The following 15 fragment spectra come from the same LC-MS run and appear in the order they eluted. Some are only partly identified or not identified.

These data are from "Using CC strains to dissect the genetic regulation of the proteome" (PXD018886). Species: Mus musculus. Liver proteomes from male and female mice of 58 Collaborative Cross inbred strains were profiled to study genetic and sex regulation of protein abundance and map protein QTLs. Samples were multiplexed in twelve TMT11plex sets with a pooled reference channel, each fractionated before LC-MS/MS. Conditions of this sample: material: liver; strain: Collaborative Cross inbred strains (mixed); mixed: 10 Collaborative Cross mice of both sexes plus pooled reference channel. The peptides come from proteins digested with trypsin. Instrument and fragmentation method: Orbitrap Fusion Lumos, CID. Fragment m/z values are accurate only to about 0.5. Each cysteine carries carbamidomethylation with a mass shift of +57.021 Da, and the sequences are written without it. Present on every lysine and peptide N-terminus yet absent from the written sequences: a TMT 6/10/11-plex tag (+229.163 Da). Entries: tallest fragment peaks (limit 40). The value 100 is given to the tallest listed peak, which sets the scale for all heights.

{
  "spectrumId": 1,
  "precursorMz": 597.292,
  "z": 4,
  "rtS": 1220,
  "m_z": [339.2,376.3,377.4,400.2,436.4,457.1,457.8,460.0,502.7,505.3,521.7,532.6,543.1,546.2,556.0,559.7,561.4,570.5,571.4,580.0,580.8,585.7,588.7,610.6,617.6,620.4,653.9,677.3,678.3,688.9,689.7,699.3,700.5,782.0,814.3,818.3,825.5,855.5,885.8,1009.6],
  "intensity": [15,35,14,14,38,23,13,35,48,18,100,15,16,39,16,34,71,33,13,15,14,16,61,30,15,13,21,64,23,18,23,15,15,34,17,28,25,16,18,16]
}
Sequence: GVM(ox)EHLEHQAQGFPEEFR, secure, 99%
Fragment matches: 521.7 -> b12(3+) or b7(2+) | 677.3 -> y5 | 502.7 -> b11(3+) | 436.4 -> b9(3+) | 460.0 -> b10(3+) | 782.0 -> b12(2+) | 457.1 -> b6(2+) | 689.7 -> b10(2+) | 678.3 -> y5+i | 653.9 -> b9(2+) | 505.3 -> a3 or y8(2+) | 855.5 -> b13(2+) | 1009.6 -> y8 | 339.2 -> y5(2+) | 580.0 -> y4 | 400.2 -> b5(2+)

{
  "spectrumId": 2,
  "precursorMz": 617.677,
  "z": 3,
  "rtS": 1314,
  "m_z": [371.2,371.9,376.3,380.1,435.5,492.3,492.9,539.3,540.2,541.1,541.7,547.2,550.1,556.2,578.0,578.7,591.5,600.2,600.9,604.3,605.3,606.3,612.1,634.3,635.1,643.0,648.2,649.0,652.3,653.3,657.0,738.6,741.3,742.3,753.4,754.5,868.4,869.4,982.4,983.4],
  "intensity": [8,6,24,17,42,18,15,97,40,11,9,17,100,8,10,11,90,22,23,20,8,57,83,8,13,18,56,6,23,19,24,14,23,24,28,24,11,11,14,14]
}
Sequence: NIFHQNDTIYK, secure, 99%
Fragment matches: 550.1 -> b7(2+) | 539.3 -> y2 | 435.5 -> b5(2+) | 540.2 -> y2+i | 753.4 -> y4 | 376.3 -> y1 | 657.0 -> b9(2+) | 741.3 -> b4 | 652.3 -> y3 | 600.2 -> b8(2+) | 604.3 -> b3 | 492.3 -> b6(2+) or y6(2+) | 983.4 -> b6 | 982.4 -> y6 | 738.6 -> b10(2+) | 869.4 -> b5 | 868.4 -> y5 | 634.3 -> y3-18 | 556.2 -> y7(2+) | 371.2 -> b4(2+) | 605.3 -> b3+i

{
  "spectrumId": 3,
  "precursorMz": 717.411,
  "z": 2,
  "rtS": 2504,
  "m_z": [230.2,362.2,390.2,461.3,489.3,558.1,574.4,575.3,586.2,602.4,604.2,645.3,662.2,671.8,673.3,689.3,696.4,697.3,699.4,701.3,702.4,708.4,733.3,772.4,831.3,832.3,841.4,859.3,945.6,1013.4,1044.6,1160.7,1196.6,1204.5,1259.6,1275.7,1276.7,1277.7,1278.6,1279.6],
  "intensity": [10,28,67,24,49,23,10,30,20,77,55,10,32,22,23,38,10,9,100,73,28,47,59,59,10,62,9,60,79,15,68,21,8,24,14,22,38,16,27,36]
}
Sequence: CVLVASPGFVR, secure, 99%
Fragment matches: 945.6 -> y9 | 602.4 -> b3 | 701.3 -> b4 | 1044.6 -> y10 | 390.2 -> b1 | 832.3 -> y8 | 859.3 -> b6 | 733.3 -> y7 | 772.4 -> b5 | 489.3 -> b2 | 708.4 -> parent-18(2+) | 662.2 -> y6 | 575.3 -> y5 | 362.2 -> a1 | 702.4 -> b4+i | 461.3 -> a2 | 673.3 -> a4 | 558.1 -> y5-17 | 1160.7 -> b9 | 1013.4 -> b8 | 1259.6 -> b10 | 574.4 -> a3 | 645.3 -> y6-17 | 841.4 -> b6-18

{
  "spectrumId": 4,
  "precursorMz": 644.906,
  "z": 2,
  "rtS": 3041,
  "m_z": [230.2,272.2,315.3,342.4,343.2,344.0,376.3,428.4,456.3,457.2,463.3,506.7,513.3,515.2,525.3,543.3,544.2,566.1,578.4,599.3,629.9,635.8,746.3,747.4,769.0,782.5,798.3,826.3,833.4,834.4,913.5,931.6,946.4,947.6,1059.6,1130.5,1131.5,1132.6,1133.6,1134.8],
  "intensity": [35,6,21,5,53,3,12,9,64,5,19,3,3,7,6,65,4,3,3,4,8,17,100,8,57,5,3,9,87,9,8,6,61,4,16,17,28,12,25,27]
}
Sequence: LISPWSK, secure, 99%
Fragment matches: 746.3 -> y4 | 833.4 -> y5 | 543.3 -> b3 | 456.3 -> b2 | 946.4 -> y6 | 343.2 -> b1 | 315.3 -> a1 | 463.3 -> y2 | 635.8 -> parent-18(2+) | 376.3 -> y1 | 834.4 -> y5+i | 826.3 -> b5 | 428.4 -> a2 | 747.4 -> y4+i | 913.5 -> b6 | 515.2 -> a3 | 525.3 -> b3-18 | 457.2 -> b2+i | 544.2 -> b3+i | 947.6 -> y6+i | 798.3 -> a5

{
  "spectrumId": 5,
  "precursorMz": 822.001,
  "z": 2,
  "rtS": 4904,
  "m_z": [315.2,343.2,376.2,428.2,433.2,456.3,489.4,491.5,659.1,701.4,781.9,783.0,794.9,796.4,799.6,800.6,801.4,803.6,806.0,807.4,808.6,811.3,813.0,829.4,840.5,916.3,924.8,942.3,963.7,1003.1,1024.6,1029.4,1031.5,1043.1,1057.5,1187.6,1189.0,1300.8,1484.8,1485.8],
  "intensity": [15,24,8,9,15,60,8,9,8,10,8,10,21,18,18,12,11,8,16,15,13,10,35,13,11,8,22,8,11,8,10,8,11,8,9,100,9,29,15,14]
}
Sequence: LLPSSSPLWGK, secure, 99%
Fragment matches: 1187.6 -> y9 | 456.3 -> b2 | 813.0 -> parent-18(2+) | 1300.8 -> y10 | 343.2 -> b1 | 796.4 -> b6-18 | 433.2 -> y2 | 315.2 -> a1 | 829.4 -> y5 | 1024.6 -> b8 | 428.2 -> a2 | 376.2 -> y1 | 916.3 -> y6

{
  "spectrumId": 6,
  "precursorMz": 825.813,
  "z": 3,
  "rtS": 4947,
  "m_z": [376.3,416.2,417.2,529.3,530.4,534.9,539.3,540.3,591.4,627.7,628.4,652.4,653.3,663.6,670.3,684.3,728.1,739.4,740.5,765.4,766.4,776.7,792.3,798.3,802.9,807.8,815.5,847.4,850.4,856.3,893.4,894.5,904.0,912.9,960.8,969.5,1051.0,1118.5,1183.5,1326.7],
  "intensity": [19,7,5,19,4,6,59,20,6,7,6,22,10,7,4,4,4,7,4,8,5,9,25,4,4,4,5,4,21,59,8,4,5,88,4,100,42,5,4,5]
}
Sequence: SVLPISQTQAAQEGALLYK, secure, 99%
Fragment matches: 969.5 -> b17(2+) | 912.9 -> b16(2+) | 539.3 -> y2 | 856.3 -> b15(2+) | 1051.0 -> b18(2+) | 792.3 -> b13(2+) | 652.4 -> y3 | 540.3 -> y2+i | 376.3 -> y1 | 529.3 -> b3 | 653.3 -> y3+i | 765.4 -> y4 | 893.4 -> y6 | 739.4 -> b5 | 416.2 -> b2 | 766.4 -> y4+i | 894.5 -> y6+i | 1183.5 -> b9 | 530.4 -> b3+i | 740.5 -> b5+i

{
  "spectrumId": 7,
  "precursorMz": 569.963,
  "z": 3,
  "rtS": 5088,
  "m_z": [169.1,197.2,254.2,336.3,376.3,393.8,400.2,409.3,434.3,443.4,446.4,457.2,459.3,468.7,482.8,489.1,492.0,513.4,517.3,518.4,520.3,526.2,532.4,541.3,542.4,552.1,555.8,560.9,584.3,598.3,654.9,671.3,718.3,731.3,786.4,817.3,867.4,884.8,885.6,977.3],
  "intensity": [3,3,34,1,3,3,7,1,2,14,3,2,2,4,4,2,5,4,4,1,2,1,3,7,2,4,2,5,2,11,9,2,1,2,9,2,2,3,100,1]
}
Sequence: IDEMVCFALPQR, probable, 90%
Fragment matches: 598.3 -> b8(2+) | 654.9 -> b9(2+) | 400.2 -> y3 | 513.4 -> y4 | 446.4 -> y7(2+) | 584.3 -> y5 | 817.3 -> b5

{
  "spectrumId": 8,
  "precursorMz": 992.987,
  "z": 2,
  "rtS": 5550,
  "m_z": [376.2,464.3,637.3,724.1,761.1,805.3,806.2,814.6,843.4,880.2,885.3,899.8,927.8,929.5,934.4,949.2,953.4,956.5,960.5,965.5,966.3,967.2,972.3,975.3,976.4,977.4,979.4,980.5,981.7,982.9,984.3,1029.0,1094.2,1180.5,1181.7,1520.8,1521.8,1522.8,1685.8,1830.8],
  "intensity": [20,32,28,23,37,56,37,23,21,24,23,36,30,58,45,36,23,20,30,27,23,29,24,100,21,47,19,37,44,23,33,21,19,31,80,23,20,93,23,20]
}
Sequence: AYPEDFYTMMMK, probable, 85%
Fragment matches: 805.3 -> b5 | 934.4 -> b6-18 | 761.1 -> y10(2+) | 806.2 -> b5+i | 984.3 -> parent-18(2+) | 464.3 -> b2 | 1180.5 -> y7 | 376.2 -> y1

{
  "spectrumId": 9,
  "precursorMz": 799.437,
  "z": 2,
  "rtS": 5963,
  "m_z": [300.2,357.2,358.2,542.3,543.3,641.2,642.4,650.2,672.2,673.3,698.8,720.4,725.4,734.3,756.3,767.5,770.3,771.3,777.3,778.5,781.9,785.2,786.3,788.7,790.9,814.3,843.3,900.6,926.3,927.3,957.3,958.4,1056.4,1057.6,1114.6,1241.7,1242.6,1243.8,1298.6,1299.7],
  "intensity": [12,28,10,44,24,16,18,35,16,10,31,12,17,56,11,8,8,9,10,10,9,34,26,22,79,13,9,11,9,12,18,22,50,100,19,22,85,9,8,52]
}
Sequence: LDDVLGDVGQGPAL, secure, 99%
Fragment matches: 1056.4 -> b8 | 542.3 -> y6 | 785.2 -> b5 | 357.2 -> y4 | 1241.7 -> b10 | 957.3 -> b7 | 672.2 -> b4 | 641.2 -> y7 | 814.3 -> a6 | 300.2 -> y3 | 756.3 -> y8 | 926.3 -> y10 | 1298.6 -> b11 | 767.5 -> b5-18

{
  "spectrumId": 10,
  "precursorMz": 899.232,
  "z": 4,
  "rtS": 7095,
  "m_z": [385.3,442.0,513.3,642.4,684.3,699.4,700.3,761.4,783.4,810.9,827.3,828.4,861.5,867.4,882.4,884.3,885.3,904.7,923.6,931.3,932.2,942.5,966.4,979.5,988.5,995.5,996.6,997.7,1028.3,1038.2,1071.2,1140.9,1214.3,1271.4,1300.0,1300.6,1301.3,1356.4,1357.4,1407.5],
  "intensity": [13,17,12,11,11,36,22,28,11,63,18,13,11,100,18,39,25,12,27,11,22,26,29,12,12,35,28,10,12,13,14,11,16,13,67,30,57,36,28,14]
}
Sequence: VLNQVVLPGEELVLPDHEDVDGLGGAGEQPLR, probable, 90%
Fragment matches: 1300.0 -> y25(2+) | 884.3 -> y9 | 699.4 -> y6 | 995.5 -> b7 | 885.3 -> y9+i | 827.3 -> y8 | 882.4 -> b6 | 442.0 -> b2 or b6(2+) | 1407.5 -> b11 | 385.3 -> y3 | 513.3 -> y4 | 904.7 -> y26(3+) | 783.4 -> b5 | 684.3 -> b4 | 931.3 -> y18(2+) | 642.4 -> y5

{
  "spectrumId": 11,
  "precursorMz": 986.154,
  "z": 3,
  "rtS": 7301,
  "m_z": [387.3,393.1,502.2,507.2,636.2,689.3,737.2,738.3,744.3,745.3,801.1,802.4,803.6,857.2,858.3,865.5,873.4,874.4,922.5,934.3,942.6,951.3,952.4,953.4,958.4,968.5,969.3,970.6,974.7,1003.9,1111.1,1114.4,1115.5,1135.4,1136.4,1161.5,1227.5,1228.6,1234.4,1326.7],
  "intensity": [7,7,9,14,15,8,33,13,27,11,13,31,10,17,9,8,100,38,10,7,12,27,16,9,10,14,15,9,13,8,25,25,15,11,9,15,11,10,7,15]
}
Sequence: GAETTLALPMASDLELYDVTENSMR, probable, 90%
Fragment matches: 873.4 -> b7 | 874.4 -> b7+i | 737.2 -> y6 | 802.4 -> b6 | 951.3 -> y8 | 744.3 -> b13(2+) | 1114.4 -> y9 | 952.4 -> y8+i | 1115.5 -> y9+i | 636.2 -> y5 | 1161.5 -> b20(2+) | 968.5 -> b8-18 | 507.2 -> y4 | 801.1 -> b14(2+) | 738.3 -> y6+i | 1227.5 -> y10 | 1228.6 -> y10+i | 1003.9 -> b17(2+) | 865.5 -> b15(2+) | 689.3 -> b5 | 393.1 -> y3 | 934.3 -> y8-17

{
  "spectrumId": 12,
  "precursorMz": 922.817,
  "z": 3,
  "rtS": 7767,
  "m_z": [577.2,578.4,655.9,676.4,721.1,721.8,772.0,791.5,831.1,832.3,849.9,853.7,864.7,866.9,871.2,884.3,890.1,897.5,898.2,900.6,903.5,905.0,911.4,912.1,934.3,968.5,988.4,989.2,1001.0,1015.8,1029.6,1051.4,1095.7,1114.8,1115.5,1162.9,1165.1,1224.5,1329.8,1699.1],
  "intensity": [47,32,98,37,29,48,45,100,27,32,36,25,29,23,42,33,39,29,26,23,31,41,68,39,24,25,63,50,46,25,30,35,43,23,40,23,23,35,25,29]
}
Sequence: CPQGDDILSILTGVNYDVSNK, probable, 90%
Fragment matches: 791.5 -> y5 | 655.9 -> b10-18(2+) | 988.4 -> b16(2+) | 721.8 -> b11(2+) | 577.2 -> y3 | 772.0 -> b12(2+) | 1095.7 -> b18(2+) | 676.4 -> y4 | 849.9 -> b14(2+) | 1224.5 -> y9 | 884.3 -> b6-18 | 1699.1 -> b14 | 898.2 -> b15-18(2+)

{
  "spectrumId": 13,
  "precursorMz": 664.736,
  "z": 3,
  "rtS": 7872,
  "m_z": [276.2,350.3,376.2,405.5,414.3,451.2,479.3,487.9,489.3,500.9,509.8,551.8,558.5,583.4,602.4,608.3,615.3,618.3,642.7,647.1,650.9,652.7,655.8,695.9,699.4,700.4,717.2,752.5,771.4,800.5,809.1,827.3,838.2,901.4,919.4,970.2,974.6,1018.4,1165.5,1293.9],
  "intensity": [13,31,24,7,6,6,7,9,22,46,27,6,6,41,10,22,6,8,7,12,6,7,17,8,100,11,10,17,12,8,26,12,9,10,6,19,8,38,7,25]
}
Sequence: QFLVDSVFQPILK, secure, 99%
Fragment matches: 699.4 -> y4 | 500.9 -> b7-18(2+) | 583.4 -> b8(2+) | 1018.4 -> b7 | 350.3 -> y4(2+) | 509.8 -> b7(2+) | 809.1 -> b12(2+) or y12-18(2+) | 1293.9 -> b9 | 376.2 -> y1 | 489.3 -> y2 | 752.5 -> b11(2+) | 827.3 -> y5 | 647.1 -> b9(2+) | 700.4 -> y4+i | 602.4 -> y3 | 901.4 -> b6-18 | 717.2 -> b4 | 487.9 -> y6(2+) | 974.6 -> y6 | 618.3 -> b3 | 695.9 -> b10(2+) | 1165.5 -> b8 | 414.3 -> y5(2+) | 919.4 -> b6 | 451.2 -> b6-18(2+)

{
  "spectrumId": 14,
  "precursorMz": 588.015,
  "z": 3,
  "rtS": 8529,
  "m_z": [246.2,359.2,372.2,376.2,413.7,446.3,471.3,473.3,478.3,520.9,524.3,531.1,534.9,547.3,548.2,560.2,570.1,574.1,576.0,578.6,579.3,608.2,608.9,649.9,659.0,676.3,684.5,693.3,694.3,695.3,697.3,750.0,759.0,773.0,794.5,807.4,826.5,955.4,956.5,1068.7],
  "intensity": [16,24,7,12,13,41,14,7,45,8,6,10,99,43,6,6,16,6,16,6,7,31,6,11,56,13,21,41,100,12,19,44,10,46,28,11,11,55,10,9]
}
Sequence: QLILEEIFTSLAR, secure, 99%
Fragment matches: 694.3 -> y6 | 534.9 -> b7(2+) | 659.0 -> b9(2+) | 955.4 -> b6 | 478.3 -> b6(2+) | 750.0 -> b11-18(2+) | 547.3 -> y5 | 446.3 -> y4 | 693.3 -> b10-18(2+) | 608.2 -> b8(2+) | 794.5 -> b12(2+) | 359.2 -> y3 | 697.3 -> b4 | 246.2 -> y2 | 471.3 -> b2 | 676.3 -> y6-18 | 413.7 -> b5(2+) | 695.3 -> y6+i | 649.9 -> b9-18(2+) | 826.5 -> b5 | 807.4 -> y7 | 956.5 -> b6+i | 759.0 -> b11(2+) | 1068.7 -> b7 | 524.3 -> y9-18(2+) | 548.2 -> y5+i

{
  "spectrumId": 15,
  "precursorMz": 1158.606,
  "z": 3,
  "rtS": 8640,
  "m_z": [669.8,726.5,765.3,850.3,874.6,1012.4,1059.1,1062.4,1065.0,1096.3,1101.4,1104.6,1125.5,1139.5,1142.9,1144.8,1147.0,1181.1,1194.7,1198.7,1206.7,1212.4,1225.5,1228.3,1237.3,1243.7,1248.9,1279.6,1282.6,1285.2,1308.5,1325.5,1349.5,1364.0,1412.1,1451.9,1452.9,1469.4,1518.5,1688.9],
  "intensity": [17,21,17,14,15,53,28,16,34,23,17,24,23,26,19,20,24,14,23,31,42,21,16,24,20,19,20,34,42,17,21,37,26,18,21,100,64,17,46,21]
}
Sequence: IIAQVLEDNLLPGAICSLVCGGADIGTTM(ox)AR, uncertain, 60%
Fragment matches: 1451.9 -> b11 | 1452.9 -> b11+i | 1012.4 -> y20(2+) | 1125.5 -> b19(2+) or y22(2+) | 726.5 -> a5 or b11(2+) | 1412.1 -> b25(2+) | 765.3 -> y7 | 1225.5 -> y12